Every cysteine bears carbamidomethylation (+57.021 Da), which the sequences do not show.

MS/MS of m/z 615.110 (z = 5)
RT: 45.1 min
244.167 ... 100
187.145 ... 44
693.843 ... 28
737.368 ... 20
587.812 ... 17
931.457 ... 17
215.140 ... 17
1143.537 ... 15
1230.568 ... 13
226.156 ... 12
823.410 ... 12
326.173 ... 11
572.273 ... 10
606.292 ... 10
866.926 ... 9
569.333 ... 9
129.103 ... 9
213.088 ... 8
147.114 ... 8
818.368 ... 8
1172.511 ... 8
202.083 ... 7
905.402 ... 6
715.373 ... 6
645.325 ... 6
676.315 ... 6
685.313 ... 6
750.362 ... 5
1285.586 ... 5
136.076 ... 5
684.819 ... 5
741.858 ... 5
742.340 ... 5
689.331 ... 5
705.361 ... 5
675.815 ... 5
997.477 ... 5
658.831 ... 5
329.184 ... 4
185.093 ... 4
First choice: TLNSSAASQHPEYLVSPDPEHLEPIDPK
Probability: 90%
Protein: Nocturnin (NOCT, Q9UK39)
Residues: 81-108
Precursor neutral mass: 3070.514 Da
Residues whose order the peaks leave open: T1-L2, S4-A7, S8-H10, P11-L14, S16-D18, P19-E23, P24-D26
Assignments:
y2 244.167
a2 187.145
y13²⁺ 737.368
y10²⁺ 587.812
b2 215.140
y2-H2O 226.156
internal-PID 326.173
internal-PEHLE 606.292
y5 569.333
y1-H2O 129.103
internal-PD 213.088
y1 147.114
internal-NS 202.083
b7 645.325
b13-NH3²⁺ 685.313
b14²⁺ 750.362
Y immonium 136.076
b13-H2O²⁺ 684.819
b14-NH3²⁺ 741.858
internal-PDPEHL 689.331
b10 997.477
b3 329.184
internal-SP 185.093

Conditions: Sample origin: Homo sapiens. The proteins had been digested by trypsin. The method of fragmentation was HCD.